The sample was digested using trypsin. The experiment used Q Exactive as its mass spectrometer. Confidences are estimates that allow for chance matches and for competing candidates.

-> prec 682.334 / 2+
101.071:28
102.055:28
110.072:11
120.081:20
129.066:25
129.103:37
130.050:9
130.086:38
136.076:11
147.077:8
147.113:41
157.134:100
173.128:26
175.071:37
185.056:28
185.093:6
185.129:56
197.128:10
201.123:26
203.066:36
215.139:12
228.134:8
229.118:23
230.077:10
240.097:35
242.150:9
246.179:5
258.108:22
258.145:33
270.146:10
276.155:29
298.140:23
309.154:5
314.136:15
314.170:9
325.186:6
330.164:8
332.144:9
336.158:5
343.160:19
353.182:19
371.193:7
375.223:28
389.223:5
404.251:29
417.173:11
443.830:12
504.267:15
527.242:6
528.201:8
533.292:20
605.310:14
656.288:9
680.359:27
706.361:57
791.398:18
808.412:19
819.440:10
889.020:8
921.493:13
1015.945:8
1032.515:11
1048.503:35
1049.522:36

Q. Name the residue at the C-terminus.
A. K (lysine).

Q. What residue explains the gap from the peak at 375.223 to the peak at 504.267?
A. With a residue mass of 129.043, glutamate (E) matches the gap of 129.044.

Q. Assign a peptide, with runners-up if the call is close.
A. {"DSIDNLTTEVEK": "99%"}

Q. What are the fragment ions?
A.
* 102.055 = imm. E
* 129.103 = y1-H2O
* 130.086 = y1-NH3
* 147.113 = y1
* 175.071 = a2
* 185.056 = b2-H2O
* 203.066 = b2
* 258.145 = y2-H2O
* 276.155 = y2
* 298.140 = b3-H2O
* 314.136 = internal TTE-H2O
* 330.164 = internal TEV
* 332.144 = internal TTE
* 343.160 = internal IDN
* 375.223 = y3
* 504.267 = y4
* 605.310 = y5
* 706.361 = y6
* 819.440 = y7
Probably co-isolated: ALEQIQFEGTVK, charge 2, m/z 681.87; its peaks: b2 185.129, y2 246.179, b3 314.170, y4 404.251, y5 533.292, y6 680.359